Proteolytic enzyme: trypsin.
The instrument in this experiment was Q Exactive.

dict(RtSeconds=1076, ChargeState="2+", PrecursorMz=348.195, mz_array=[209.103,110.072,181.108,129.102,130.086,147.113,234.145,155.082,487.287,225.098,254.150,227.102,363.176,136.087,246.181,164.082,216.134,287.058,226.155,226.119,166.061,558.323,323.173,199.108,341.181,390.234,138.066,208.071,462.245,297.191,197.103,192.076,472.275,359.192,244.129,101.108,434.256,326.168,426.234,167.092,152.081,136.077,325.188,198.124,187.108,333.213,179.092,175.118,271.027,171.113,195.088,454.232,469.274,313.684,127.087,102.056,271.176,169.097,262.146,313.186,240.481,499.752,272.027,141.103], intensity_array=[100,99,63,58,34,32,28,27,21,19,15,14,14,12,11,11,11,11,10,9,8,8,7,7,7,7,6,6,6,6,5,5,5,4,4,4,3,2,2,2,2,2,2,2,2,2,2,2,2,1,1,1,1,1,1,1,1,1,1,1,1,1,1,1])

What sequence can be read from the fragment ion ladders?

The precursor has m/z 348.195 and charge 2+, which gives a neutral mass of 694.375 Da.

Reading the y ions from the C-terminus, with water plus a proton (19.018) as the start:
y1 147.113: +128.095 = K
y2 234.145: +87.032 = S
y3 333.213: +99.068 = V
y4 390.234: +57.021 = G
y5 487.287: +97.053 = P
y6 558.323: +71.036 = A
End of the y ladder to MH+: 137.06 = H

We read the b series from the N-terminus, starting from a proton (1.007):
b2 209.103: +208.096 = maybe A + H; order not shown
b4 363.176: +154.073 = maybe G + P; order not shown
b5 462.245: +99.069 = V
Gap between the last b ion and the whole peptide (MH+, less water): 215.13 = maybe K + S; order not shown

We match the spectrum to HAPGVSK, calculated mass 694.376 Da.

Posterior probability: 99%
Fragment ions:
- y1, 147.113
- y2, 234.145
- y3, 333.213
- y4, 390.234
- y5, 487.287
- y6, 558.323
- b2, 209.103
- b4, 363.176
- b5, 462.245
- y1-18, 129.102
- y1-17, 130.086
- y2-18, 216.134
- y4-17^2+, 187.108
- y5-18, 469.274
- a2, 181.108
- internal PG-28, 127.087
- internal AP-28, 141.103
- internal PG, 155.082
- internal AP, 169.097
- internal APG, 226.119
- internal GVS, 244.129
- internal PGV, 254.150
- internal APGV, 325.188
- internal PGVS, 341.181
- imm. K, 101.108
- imm. H, 110.072